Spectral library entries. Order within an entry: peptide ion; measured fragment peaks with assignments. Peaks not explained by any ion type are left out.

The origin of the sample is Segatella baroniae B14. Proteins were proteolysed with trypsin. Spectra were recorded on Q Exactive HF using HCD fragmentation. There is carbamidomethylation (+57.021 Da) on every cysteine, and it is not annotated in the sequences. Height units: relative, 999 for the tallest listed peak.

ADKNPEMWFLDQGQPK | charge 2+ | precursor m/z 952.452
147.113 62 y1
198.124 33 internal QP-28
209.091 38 internal PE-18
212.103 47 internal NP
226.118 201 internal QP
226.155 71 y2-18
227.102 82 internal PE
243.145 54 internal KN
244.130 60 internal DK
244.166 364 y2
297.155 150 b3-18
315.165 135 b3
341.144 66 internal NPE
355.197 41 y3-17
411.198 189 b4-18
412.182 201 b4-17
429.207 631 b4
472.187 41 internal NPEM
540.277 113 y5-17
544.222 54 internal PEMW
557.304 279 y5
638.278 35 b6-17
655.305 83 b6
672.330 232 y6
691.291 56 internal PEMWF
738.351 56 y12^2
785.415 207 y7
804.374 56 internal PEMWFL
859.424 63 y14^2
932.483 362 y8
943.945 61 precursor-17^2
972.426 77 b8
1101.533 35 y9-17
1118.561 364 y9
1249.603 219 y10
1347.603 57 b11
1378.647 81 y11
1458.683 64 y12-17
1475.699 999 y12
1589.744 135 y13
1660.735 43 b14
P(correct): 99%

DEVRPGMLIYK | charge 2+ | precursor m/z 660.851
129.102 505 y1-18
130.086 383 y1-17
136.076 766 immonium Y
147.113 653 y1
189.069 74 internal GM
217.081 49 a2
245.076 109 b2
286.121 24 internal PGM
292.165 167 y2-18
310.175 961 y2
393.182 66 b7^2
399.206 38 internal PGML
423.259 112 y3
449.726 110 b8^2
500.245 152 b4
512.291 31 internal PGMLI
536.345 38 y4
538.817 287 y9^2
603.337 121 y10^2
652.341 48 precursor-17^2
757.364 42 a7
785.360 371 b7
821.458 119 y7
870.449 233 a8
881.420 24 b8-17
898.444 937 b8
960.536 30 y8-17
983.533 694 a9
1011.528 999 b9
1146.597 241 a10
1174.591 276 b10
P(correct): 99%